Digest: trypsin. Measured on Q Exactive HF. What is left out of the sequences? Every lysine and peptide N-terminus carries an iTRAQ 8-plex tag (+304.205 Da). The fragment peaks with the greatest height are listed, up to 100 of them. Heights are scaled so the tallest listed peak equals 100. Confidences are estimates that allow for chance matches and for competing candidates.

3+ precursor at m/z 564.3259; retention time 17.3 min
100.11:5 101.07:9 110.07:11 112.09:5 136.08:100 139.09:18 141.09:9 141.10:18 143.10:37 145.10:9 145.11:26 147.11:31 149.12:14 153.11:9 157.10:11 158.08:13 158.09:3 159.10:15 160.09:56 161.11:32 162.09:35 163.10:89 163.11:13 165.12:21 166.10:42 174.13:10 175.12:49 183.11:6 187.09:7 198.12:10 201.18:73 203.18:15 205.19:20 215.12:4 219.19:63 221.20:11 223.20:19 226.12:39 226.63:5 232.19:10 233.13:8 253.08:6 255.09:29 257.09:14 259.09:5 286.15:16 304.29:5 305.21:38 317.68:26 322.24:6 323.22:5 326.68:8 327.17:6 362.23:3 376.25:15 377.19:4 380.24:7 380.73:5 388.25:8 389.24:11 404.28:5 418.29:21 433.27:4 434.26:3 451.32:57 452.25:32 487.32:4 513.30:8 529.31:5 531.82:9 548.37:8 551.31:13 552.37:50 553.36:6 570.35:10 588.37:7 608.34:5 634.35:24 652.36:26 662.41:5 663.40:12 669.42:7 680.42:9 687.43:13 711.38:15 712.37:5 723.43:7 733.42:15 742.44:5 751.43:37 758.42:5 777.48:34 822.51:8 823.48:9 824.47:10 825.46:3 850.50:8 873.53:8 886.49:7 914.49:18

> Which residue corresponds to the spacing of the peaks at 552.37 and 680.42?
Gap: 128.05 | Match: glutamine (Q) | Residue mass: 128.06

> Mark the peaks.
451.32: y1, 552.37: y2, 680.42: y3, 777.48: y4, 389.24: y4++, 452.25: b1, 551.31: b2, 652.36: b3, 751.43: b4, 914.49: b5, 662.41: y3-H2O, 663.40: y3-NH3, 380.24: y4-H2O++, 380.73: y4-NH3++, 588.37: b3-CH4SO, 634.35: b3-H2O, 687.43: b4-CH4SO, 733.42: b4-H2O, 850.50: b5-CH4SO, 723.43: a4, 886.49: a5, 327.17: internal PQT, 101.07: Q immonium, 136.08: Y immonium, 305.21: tag ion

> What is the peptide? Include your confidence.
{"M[Oxidation]VTVYPQTK": "fairly confident", "M[Oxidation]LSVYPQTK": "doubtful"}
The evidence is split between these peptides.

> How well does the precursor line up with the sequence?
Error in ppm: -1.6 (calculated m/z 564.3268).

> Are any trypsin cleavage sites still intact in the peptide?
It has none.

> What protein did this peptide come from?
Hemoglobin embryonic subunit alpha-like (A0A3Q1FFI1), residues 34 to 42 (not unique: other genes encoding it, 1).

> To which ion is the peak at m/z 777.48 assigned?
m/z 777.48: y4, the last 4 residues (PQTK), charge 1+.